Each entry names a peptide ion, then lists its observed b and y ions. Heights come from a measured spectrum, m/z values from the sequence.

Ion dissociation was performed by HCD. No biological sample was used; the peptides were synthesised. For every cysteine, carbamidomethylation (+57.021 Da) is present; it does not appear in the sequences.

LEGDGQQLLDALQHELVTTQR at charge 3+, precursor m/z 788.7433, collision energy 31
175.119[13] = y1; 243.134[86] = b2; 300.155[22] = b3; 404.225[8] = y3; 415.182[13] = b4
492.267[22] = y8^2; 505.273[32] = y4; 556.296[5] = y9^2; 600.262[9] = b6; 604.341[17] = y5
612.838[8] = y10^2; 648.357[31] = y11^2; 705.870[50] = y12^2; 717.425[24] = y6; 728.321[10] = b7
759.881[5] = b14^2; 762.412[84] = y13^2; 818.954[69] = y14^2; 824.402[5] = b15^2; 841.405[6] = b8
846.468[26] = y7; 882.984[50] = y15^2; 947.013[13] = y16^2; 975.524[45] = y17^2; 983.527[35] = y8
1033.037[14] = y18^2; 1061.548[100] = y19^2; 1111.585[21] = y9; 1126.069[17] = y20^2; 1224.670[9] = y10
1295.707[13] = y11; 1410.734[12] = y12; 1523.818[8] = y13

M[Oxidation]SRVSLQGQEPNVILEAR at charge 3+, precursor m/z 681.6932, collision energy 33
175.119[14] = y1; 246.156[19] = y2; 289.142[3] = b5^2; 345.684[3] = b6^2; 375.199[8] = y3
391.176[3] = b3; 409.713[15] = b7^2; 438.224[10] = b8^2; 456.269[16] = y8^2; 488.283[26] = y4
566.774[5] = b10^2; 577.276[12] = b5; 601.367[32] = y5; 690.360[23] = b6; 700.435[15] = y6
778.398[3] = b14^2; 814.478[16] = y7; 818.419[23] = b7; 875.440[11] = b8; 911.531[100] = y8
1003.499[10] = b9; 1040.573[22] = y9; 1132.542[21] = b10; 1225.654[4] = y11

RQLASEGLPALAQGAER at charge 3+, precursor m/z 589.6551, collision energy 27
175.119[5] = y1; 304.162[1] = y2; 316.162[1] = y6^2; 343.185[1] = b6^2; 371.696[7] = b7^2
372.704[2] = y7^2; 375.199[2] = y3; 428.238[3] = b8^2; 432.220[15] = y4; 456.749[100] = y9^2
469.288[2] = b4; 476.764[10] = b9^2; 512.283[7] = b10^2; 513.291[2] = y10^2; 556.320[2] = b5
560.279[19] = y5; 568.825[3] = b11^2; 604.343[2] = b12^2; 631.316[32] = y6; 685.357[3] = y14^2
685.363[3] = b6; 696.883[1] = b14^2; 742.384[47] = b7; 744.400[24] = y7; 815.437[13] = y8
855.468[75] = b8; 912.490[47] = y9; 1023.558[10] = b10; 1025.574[1] = y10; 1082.595[1] = y11
1136.642[1] = b11; 1207.679[1] = b12

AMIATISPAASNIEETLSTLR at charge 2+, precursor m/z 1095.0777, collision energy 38
175.119[27] = y1; 203.085[53] = b2; 288.203[7] = y2; 316.169[52] = b3; 387.206[13] = b4
389.251[6] = y3; 476.283[10] = y4; 488.254[8] = b5; 690.414[22] = y6; 819.457[25] = y7
948.500[20] = y8; 1061.584[7] = y9; 1175.627[12] = y10; 1262.659[25] = y11; 1333.696[16] = y12
1404.733[13] = y13; 1501.786[100] = y14; 1588.818[77] = y15; 1701.902[15] = y16

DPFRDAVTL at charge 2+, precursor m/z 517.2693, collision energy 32
132.102[45] = y1; 213.087[3] = b2; 233.150[83] = y2; 316.145[2] = b5^2; 351.664[16] = b6^2
401.198[5] = b7^2; 451.722[10] = b8^2; 516.257[6] = b4; 631.283[8] = b5; 702.321[63] = b6
801.389[100] = b7; 821.452[8] = y7; 902.437[26] = b8

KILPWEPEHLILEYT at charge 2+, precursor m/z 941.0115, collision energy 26
120.066[2] = y1; 242.186[4] = b2; 283.129[14] = y2; 355.270[33] = b3; 412.171[4] = y3
452.323[1] = b4; 525.255[5] = y4; 565.803[16] = b9^2; 622.345[34] = b10^2; 638.402[2] = b5
678.887[41] = b11^2; 735.429[37] = b12^2; 751.424[1] = y6; 763.880[5] = y12^2; 767.445[14] = b6
799.951[100] = b13^2; 820.422[7] = y13^2; 881.482[54] = b14^2; 888.483[2] = y7; 993.540[3] = b8
1114.578[9] = y9; 1130.599[4] = b9; 1243.683[7] = b10; 1356.767[8] = b11; 1469.851[2] = b12
1526.753[7] = y12

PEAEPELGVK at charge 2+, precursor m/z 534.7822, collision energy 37
147.113[26] = y1; 227.103[100] = b2; 246.181[5] = y2; 298.140[32] = b3; 303.203[31] = y3
321.695[2] = y6^2; 416.287[39] = y4; 427.182[16] = b4; 545.329[4] = y5; 642.382[83] = y6
653.278[10] = b6; 771.425[7] = y7; 823.383[4] = b8; 842.462[42] = y8; 971.504[32] = y9

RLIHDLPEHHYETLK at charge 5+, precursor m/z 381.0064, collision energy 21
147.113[29] = y1; 181.126[3] = y3^2; 260.197[19] = y2; 260.671[16] = b4^2; 270.192[18] = b2
309.828[15] = y7^3; 318.185[64] = b5^2; 327.179[26] = y5^2; 361.245[58] = y3; 371.205[5] = b9^3
374.727[100] = b6^2; 383.277[35] = b3; 385.193[13] = y9^3; 395.708[19] = y6^2; 416.891[58] = b10^3
422.887[5] = y10^3; 423.253[14] = b7^2; 461.230[6] = y11^3; 464.238[53] = y7^2; 471.246[20] = b11^3
487.775[15] = b8^2; 490.287[19] = y4; 506.916[27] = y12^3; 514.260[44] = b12^3; 520.335[2] = b4
528.759[7] = y8^2; 547.943[32] = b13^3; 556.304[41] = b9^2; 577.285[32] = y9^2; 582.305[1] = y14^3
624.833[10] = b10^2; 635.362[17] = b5; 653.350[9] = y5; 748.446[14] = b6; 770.886[2] = b12^2
790.409[5] = y6; 974.542[7] = b8

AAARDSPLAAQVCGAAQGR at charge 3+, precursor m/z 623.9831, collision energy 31
143.081[7] = b2; 175.119[4] = y1; 232.140[8] = y2; 335.169[10] = b7^2; 360.166[9] = y7^2
360.199[4] = y3; 391.711[18] = b8^2; 409.701[3] = y8^2; 427.230[39] = b9^2; 431.236[15] = y4
462.749[22] = b10^2; 485.247[3] = b5; 502.273[9] = y5; 526.778[11] = b11^2; 559.295[48] = y6
572.279[7] = b6; 576.312[6] = b12^2; 719.325[100] = y7; 782.416[35] = b8; 818.394[49] = y8
853.453[42] = b9; 924.490[27] = b10; 946.452[13] = y9; 1017.489[4] = y10; 1052.548[22] = b11
1088.527[1] = y11; 1151.617[7] = b12

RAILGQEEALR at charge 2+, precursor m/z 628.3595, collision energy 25
175.119[100] = y1; 359.240[67] = y3; 449.243[15] = b8^2; 484.762[15] = b9^2; 488.283[43] = y4
768.436[53] = b7; 802.405[27] = y7; 897.479[74] = b8; 915.489[16] = y8; 968.516[32] = b9
1081.600[71] = b10; 1099.611[42] = y10

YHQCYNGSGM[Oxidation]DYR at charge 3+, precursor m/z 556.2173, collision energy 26
175.119[9] = y1; 295.113[3] = b4^2; 300.626[13] = y4^2; 301.130[32] = b2; 329.137[18] = y5^2
338.182[67] = y2; 372.653[25] = y6^2; 376.645[5] = b5^2; 401.163[11] = y7^2; 429.188[13] = b3
433.666[14] = b6^2; 453.209[35] = y3; 458.185[4] = y8^2; 462.177[28] = b7^2; 589.219[45] = b4
600.245[20] = y4; 657.266[100] = y5; 744.298[37] = y6; 752.282[28] = b5; 752.291[28] = y12^2
801.320[59] = y7; 866.325[15] = b6; 915.362[16] = y8; 923.346[11] = b7; 1010.378[8] = b8
1067.400[4] = b9

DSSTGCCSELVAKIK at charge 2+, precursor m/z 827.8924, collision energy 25
147.113[23] = y1; 203.066[11] = b2; 260.197[37] = y2; 290.098[6] = b3; 388.292[34] = y3
391.146[5] = b4; 448.167[6] = b5; 459.329[71] = y4; 558.397[30] = y5; 604.312[20] = y10^2
608.198[11] = b6; 632.823[65] = y11^2; 671.481[21] = y6; 683.347[99] = y12^2; 698.298[7] = b13^2
726.863[96] = y13^2; 754.840[4] = b14^2; 770.379[100] = y14^2; 800.524[16] = y7; 887.556[40] = y8
984.303[14] = b9; 1047.587[54] = y9; 1097.387[16] = b10; 1196.456[25] = b11; 1207.617[34] = y10
1264.639[86] = y11; 1267.493[15] = b12; 1365.687[13] = y12; 1508.672[28] = b14